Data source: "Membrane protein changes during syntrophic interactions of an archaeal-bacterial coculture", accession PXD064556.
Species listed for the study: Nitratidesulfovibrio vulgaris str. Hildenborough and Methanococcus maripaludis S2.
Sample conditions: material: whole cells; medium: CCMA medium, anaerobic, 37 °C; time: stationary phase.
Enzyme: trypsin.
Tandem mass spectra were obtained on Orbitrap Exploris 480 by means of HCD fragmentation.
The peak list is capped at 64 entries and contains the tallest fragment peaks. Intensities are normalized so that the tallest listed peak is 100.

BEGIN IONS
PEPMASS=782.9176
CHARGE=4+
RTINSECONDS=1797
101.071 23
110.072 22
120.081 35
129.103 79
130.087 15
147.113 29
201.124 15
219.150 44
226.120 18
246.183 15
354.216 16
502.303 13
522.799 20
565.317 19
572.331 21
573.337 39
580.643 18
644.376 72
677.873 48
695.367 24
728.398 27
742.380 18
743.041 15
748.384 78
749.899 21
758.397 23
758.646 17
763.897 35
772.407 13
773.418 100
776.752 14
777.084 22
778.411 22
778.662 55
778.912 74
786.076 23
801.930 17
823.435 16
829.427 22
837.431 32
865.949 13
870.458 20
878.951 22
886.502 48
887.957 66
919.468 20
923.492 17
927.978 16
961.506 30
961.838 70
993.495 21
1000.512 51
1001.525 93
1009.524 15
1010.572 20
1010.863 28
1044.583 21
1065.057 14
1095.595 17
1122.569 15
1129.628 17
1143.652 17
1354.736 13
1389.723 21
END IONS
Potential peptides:
1) VFDKDRVALVMDHFTPQKDIEAAQQVK	secure, 99%
PTMs: none
Elemental formula: C139H222N38O42S
Monoisotopic mass: 3127.6125 Da
Error: +9.2 ppm
Share of listed intensity explained: 83%
Bonds covered: 17 of 26
Stretches of unproven order: V1-F2, D3-L9, P16-Q17
Ions assigned:
101.071,Imm-Q
110.072,Imm-H
120.081,Imm-F
129.103,y1-18
130.087,y1-17
147.113,y1
219.150,a2
226.120,internal PQ
246.183,y2
354.216,internal PQK
502.303,y4
522.799,b9(2+)
565.317,y10(2+)
572.331,b10(2+)
573.337,y5
580.643,y15(3+)
644.376,y6
677.873,y12(2+)
695.367,b12(2+)
728.398,y13(2+)
748.384,b19(3+)
763.897,b13(2+)
773.418,y7
778.411,precursor-18(4+)
778.662,precursor-17(4+)
778.912,precursor-17(4+)+i
786.076,b20(3+)
801.930,y14(2+)
837.431,b14(2+)
870.458,y15(2+)
878.951,b15-18(2+)
886.502,y8
887.957,b15(2+)
919.468,y16-17(2+)
927.978,y16(2+)
961.506,y25(3+)
961.838,y25(3+)+i
993.495,y17(2+)
1000.512,b17(2+)
1001.525,y9
1044.583,b9
1129.628,y10
1143.652,b10
1354.736,y12
1389.723,b12